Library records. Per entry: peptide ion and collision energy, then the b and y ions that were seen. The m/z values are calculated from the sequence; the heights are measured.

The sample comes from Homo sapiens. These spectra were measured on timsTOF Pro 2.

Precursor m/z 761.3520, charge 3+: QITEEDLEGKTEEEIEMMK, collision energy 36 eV
242.150 / 3750 = b2, 409.194 / 9374 = y3, 455.206 / 5000 = y7^2
538.236 / 9374 = y4, 570.252 / 7968 = y9^2, 634.299 / 3437 = y10^2
651.320 / 7187 = y5, 662.810 / 9999 = y11^2, 687.325 / 3281 = b12^2
716.310 / 3750 = b6, 727.331 / 1875 = y12^2, 780.363 / 8749 = y6
783.873 / 8124 = y13^2, 829.394 / 2187 = b7, 841.387 / 5937 = y14^2
905.908 / 5312 = y15^2, 909.406 / 4062 = y7, 937.431 / 3281 = b16^2
958.436 / 3125 = b8, 970.429 / 4375 = y16^2, 1020.953 / 7343 = y17^2
1038.448 / 4531 = y8, 1139.496 / 1719 = y9, 1324.612 / 1875 = y11
1373.643 / 1719 = b12

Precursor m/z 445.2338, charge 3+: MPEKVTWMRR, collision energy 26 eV
375.197 / 4912 = y5^2, 462.261 / 4560 = y3, 488.779 / 6401 = y7^2
502.241 / 1930 = b8^2, 553.300 / 9999 = y8^2, 601.827 / 8510 = y9^2
648.340 / 877 = y4, 749.388 / 1754 = y5, 848.456 / 877 = y6
1105.594 / 1053 = y8

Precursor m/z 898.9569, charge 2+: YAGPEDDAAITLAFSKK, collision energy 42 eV
362.240 / 2157 = y3, 509.308 / 9999 = y4, 518.225 / 4804 = b5
580.345 / 4411 = y5, 633.251 / 5195 = b6, 693.429 / 2157 = y6
748.278 / 1078 = b7, 794.477 / 2942 = y7, 890.353 / 4216 = b9
907.561 / 5688 = y8, 978.598 / 4314 = y9, 1049.635 / 3530 = y10
1104.484 / 1177 = b11, 1164.662 / 4314 = y11, 1217.568 / 4118 = b12
1279.689 / 8236 = y12, 1505.785 / 4606 = y14, 1633.843 / 1078 = y16

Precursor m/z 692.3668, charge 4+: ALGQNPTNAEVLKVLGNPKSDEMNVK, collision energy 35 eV
242.150 / 9999 = b3, 620.307 / 2771 = y5, 715.869 / 7109 = y13^2
735.334 / 5541 = y6, 779.917 / 3132 = y14^2, 796.395 / 2890 = b8
822.366 / 2771 = y7, 950.514 / 3977 = y17^2, 1043.054 / 2651 = y19^2
1047.514 / 7953 = y9, 1093.578 / 1205 = y20^2, 1142.104 / 4819 = y21^2
1218.578 / 5180 = y11, 1331.662 / 7953 = y12, 1430.731 / 2771 = y13

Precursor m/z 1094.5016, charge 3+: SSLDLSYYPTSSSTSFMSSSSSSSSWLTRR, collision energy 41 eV
403.182 / 9823 = b4, 516.266 / 1754 = b5, 603.298 / 9999 = b6
929.425 / 1754 = b8, 1026.478 / 1754 = b9, 1177.040 / 8070 = y22^2
1214.558 / 1930 = b11, 1258.572 / 4560 = y23^2, 1340.103 / 7719 = y24^2
1340.655 / 4384 = y12, 1383.619 / 1754 = y25^2, 1440.161 / 1930 = y26^2
1497.675 / 4384 = y27^2

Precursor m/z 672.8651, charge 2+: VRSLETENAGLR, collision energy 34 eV
288.203 / 8505 = y2, 345.224 / 9999 = y3, 416.262 / 3581 = y4
530.305 / 1642 = y5, 585.336 / 3730 = b5, 659.347 / 9701 = y6
760.395 / 1940 = y7, 889.437 / 9106 = y8, 929.469 / 2387 = b8
1057.527 / 1493 = b10, 1089.553 / 8061 = y10

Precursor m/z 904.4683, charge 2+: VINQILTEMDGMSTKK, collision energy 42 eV
327.203 / 1410 = b3, 455.261 / 5898 = b4, 463.287 / 3589 = y4
568.345 / 8715 = b5, 651.349 / 9999 = y6, 681.429 / 2949 = b6
766.376 / 1282 = y7, 782.477 / 6284 = b7, 897.417 / 4487 = y8
1026.459 / 5385 = y9, 1127.507 / 6664 = y10, 1240.591 / 7050 = y11
1353.675 / 1282 = y12, 1481.734 / 4101 = y13, 1595.777 / 3076 = y14

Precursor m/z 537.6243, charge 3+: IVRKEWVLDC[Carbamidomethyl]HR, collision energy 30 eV
236.608 / 3005 = y3^2, 312.178 / 2392 = y2, 350.663 / 4907 = y5^2
369.261 / 675 = b3, 400.198 / 3130 = y6^2, 406.742 / 2822 = b6^2
456.277 / 5458 = b7^2, 472.209 / 9999 = y3, 497.356 / 3252 = b4
587.235 / 7792 = y4, 626.398 / 6074 = b5, 650.348 / 1778 = b10^2
699.857 / 5400 = y10^2, 700.320 / 9384 = y5, 718.877 / 2883 = b11^2
749.391 / 4355 = y11^2, 799.388 / 1595 = y6, 812.478 / 2575 = b6
911.546 / 613 = b7, 985.467 / 4050 = y7, 1114.510 / 1411 = y8